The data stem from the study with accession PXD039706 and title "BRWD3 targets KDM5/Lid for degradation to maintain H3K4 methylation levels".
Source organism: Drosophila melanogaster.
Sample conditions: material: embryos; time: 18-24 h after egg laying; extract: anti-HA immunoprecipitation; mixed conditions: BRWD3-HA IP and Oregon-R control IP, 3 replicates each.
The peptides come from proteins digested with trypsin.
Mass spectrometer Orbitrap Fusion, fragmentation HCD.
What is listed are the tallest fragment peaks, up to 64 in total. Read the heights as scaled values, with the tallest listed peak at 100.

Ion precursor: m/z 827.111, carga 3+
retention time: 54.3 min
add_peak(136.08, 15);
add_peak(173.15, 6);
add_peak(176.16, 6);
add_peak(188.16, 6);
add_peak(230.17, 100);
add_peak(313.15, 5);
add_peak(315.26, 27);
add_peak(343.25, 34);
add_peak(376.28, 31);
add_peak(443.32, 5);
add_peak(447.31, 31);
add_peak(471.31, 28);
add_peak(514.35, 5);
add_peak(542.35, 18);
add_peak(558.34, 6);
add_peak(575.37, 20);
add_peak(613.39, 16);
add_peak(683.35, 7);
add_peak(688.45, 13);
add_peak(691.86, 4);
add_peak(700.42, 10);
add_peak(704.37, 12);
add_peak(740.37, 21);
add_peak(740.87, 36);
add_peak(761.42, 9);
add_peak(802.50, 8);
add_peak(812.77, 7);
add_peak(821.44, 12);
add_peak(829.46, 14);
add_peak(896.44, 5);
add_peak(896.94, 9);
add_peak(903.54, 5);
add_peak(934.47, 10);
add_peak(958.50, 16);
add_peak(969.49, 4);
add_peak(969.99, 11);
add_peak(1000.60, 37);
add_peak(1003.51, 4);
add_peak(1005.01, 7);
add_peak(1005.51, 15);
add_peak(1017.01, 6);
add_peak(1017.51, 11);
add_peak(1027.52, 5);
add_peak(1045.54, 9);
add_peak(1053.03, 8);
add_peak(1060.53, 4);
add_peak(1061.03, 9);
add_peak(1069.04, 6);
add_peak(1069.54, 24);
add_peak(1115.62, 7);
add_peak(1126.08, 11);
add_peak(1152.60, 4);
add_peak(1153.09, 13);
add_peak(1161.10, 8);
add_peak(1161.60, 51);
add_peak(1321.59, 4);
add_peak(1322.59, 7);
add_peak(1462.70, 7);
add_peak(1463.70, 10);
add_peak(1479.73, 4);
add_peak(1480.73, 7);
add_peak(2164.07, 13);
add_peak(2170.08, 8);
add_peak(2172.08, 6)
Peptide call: (tmt)-LQAASEESYRDPTNLQAK(tmt) [99%]
PTMs: a TMT 6/10/11-plex tag on the N-terminus and a TMT 6/10/11-plex tag on K18
Formula: C101[13C]8H177N27[15N]2O36
Calculated monoisotopic mass: 2478.3120 Da
Intensity explained: 74%
Cleavages seen: 16 of 17
Protein's organism: Drosophila melanogaster
Interpreted peaks: 376.28: y1, 447.31: y2, 575.37: y3, 688.45: y4, 802.50: y5, 903.54: y6, 1000.60: y7, 1115.62: y8, 761.42: y11 2+, 969.49: y15 2+, 1005.01: y16 2+, 1069.04: y17 2+, 343.25: b1, 471.31: b2, 542.35: b3, 613.39: b4, 700.42: b5, 829.46: b6, 958.50: b7, 1045.54: b8, 1479.73: b11, 740.37: b11 2+, 896.44: b14 2+, 1017.01: b16 2+, 558.34: y3-NH3, 1060.53: y17-NH3 2+, 1027.52: b8-H2O, 1462.70: b11-NH3, 315.26: a1, 443.32: a2, 514.35: a3, 821.44: prec-NH3 3+, 313.15: internal PTN, 136.08: immonium Y, 230.17: tag ion, 740.87: b11 2+ isotope, 896.94: b14 2+ isotope, 1005.51: y16 2+ isotope, 1017.51: b16 2+ isotope, 1061.03: y17-NH3 2+ isotope, 1463.70: b11-NH3 isotope, 1480.73: b11 isotope